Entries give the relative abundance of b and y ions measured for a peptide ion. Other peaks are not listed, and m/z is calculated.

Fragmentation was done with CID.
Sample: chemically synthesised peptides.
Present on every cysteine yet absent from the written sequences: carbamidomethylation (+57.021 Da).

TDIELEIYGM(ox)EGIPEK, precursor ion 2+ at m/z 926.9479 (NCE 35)
276.155	4 "y2"
330.166	2 "b3"
373.208	488 "y3"
459.209	16 "b4"
486.292	41 "y4"
520.242	12 "y9^2"
543.314	22 "y5"
572.293	13 "b5"
641.305	19 "y11^2"
672.356	16 "y6"
701.335	45 "b6"
762.369	38 "y13^2"
814.419	104 "b7"
818.911	147 "y14^2"
819.392	147 "y7"
876.413	256 "y8"
876.424	256 "y15^2"
977.483	96 "b8"
1034.504	24 "b9"
1039.476	136 "y9"
1152.561	99 "y10"
1181.539	29 "b10"
1281.603	65 "y11"
1310.582	54 "b11"
1367.604	70 "b12"
1394.687	18 "y12"
1480.688	999 "b13"
1523.730	4 "y13"
1577.740	14 "b14"
1636.814	5 "y14"
1706.783	101 "b15"
1751.841	4 "y15"

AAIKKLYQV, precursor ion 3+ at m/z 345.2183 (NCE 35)
118.086	79 "y1"
143.081	227 "b2"
192.634	1 "b4^2"
246.145	59 "y2"
256.166	37 "b3"
313.223	24 "b6^2"
325.697	17 "y5^2"
384.261	7 "b4"
389.745	22 "y6^2"
394.755	24 "b7^2"
409.208	7 "y3"
446.287	764 "y7^2"
458.784	999 "b8^2"
481.805	235 "y8^2"
512.355	3 "b5"
522.292	1 "y4"
625.440	3 "b6"
650.387	3 "y5"
788.503	1 "b7"

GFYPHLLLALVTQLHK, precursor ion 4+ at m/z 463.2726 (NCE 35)
133.090	1 "y3^3"
147.113	5 "y1"
199.132	4 "y3^2"
205.097	189 "b2"
209.459	2 "y5^3"
242.482	1 "y6^3"
263.161	3 "y4^2"
280.176	2 "y7^3"
284.172	7 "y2"
301.640	3 "b5^2"
313.685	19 "y5^2"
341.550	7 "y9^3"
358.182	10 "b6^2"
363.219	32 "y6^2"
368.160	67 "b3"
379.245	5 "y10^3"
397.256	14 "y3"
414.724	13 "b7^2"
416.939	11 "y11^3"
419.761	31 "y7^2"
455.279	71 "y8^2"
494.977	999 "y13^3"
506.784	7 "b9^2"
511.821	33 "y9^2"
525.314	12 "y4"
563.326	15 "b10^2"
568.364	50 "y10^2"
568.659	50 "b15^3"
602.272	10 "b5"
612.861	6 "b11^2"
624.906	61 "y11^2"
626.362	79 "y5"
663.384	2 "b12^2"
693.435	51 "y12^2"
715.356	1 "b6"
725.430	24 "y6"
727.414	6 "b13^2"
741.961	7 "y13^2"
828.440	5 "b7"
838.515	2 "y7"
852.485	1 "b15^2"
909.552	2 "y8"
1012.561	3 "b9"